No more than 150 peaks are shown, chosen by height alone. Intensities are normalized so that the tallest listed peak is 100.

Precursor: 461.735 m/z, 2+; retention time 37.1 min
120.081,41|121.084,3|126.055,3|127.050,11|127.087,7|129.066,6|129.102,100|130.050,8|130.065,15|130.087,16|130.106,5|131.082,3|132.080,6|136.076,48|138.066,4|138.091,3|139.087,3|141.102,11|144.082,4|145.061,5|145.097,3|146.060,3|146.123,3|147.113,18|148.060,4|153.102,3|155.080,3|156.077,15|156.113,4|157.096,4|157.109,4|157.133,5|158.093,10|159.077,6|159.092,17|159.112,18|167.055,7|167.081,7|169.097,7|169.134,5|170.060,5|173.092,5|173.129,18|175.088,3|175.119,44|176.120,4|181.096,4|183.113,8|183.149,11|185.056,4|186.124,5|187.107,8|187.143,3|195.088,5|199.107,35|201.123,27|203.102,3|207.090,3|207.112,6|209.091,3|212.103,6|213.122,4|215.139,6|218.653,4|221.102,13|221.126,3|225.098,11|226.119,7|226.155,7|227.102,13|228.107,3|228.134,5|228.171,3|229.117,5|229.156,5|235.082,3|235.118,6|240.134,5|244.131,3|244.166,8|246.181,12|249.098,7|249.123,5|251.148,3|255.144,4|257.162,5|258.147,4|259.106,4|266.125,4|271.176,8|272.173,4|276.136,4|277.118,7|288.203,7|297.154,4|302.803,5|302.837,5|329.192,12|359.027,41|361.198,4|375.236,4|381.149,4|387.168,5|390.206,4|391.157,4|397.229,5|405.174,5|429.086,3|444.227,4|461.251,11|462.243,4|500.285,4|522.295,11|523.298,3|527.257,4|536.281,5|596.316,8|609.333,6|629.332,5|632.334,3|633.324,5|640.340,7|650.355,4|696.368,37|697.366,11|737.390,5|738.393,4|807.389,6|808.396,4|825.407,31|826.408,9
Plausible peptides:
1. PESSFSIR, high
Mods: none | Monoisotopic mass: 921.4556 Da | Bond coverage: 6 of 7 | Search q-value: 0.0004 | Neutral mass: 921.455 Da
Ion assignments: 175.119 [y1] | 120.081 [immonium F] | 696.368 [y6] | 199.107 [a2] | 825.407 [y7] | 227.102 [b2] | 697.366 [y6 13C] | 158.093 [y1-NH3] | 826.408 [y7 13C] | 271.176 [y2-NH3] | 288.203 [y2] | 609.333 [y5] | 807.389 [y7-H2O] | 375.236 [y3] | 157.109 [y1-H2O] | 808.396 [y7-H2O 13C] | 176.120 [y1 13C] | 209.091 [b2-H2O] | 228.107 [b2 13C] | 121.084 [immonium F 13C]

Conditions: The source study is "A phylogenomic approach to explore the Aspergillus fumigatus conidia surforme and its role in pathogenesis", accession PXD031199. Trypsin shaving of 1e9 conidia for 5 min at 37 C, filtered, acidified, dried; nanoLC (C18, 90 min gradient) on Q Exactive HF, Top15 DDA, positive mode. Experimental condition: material: conidial surface peptides (trypsin shaving); medium: potato dextrose agar. Digestion protease: trypsin. MS/MS acquired on Q Exactive HF.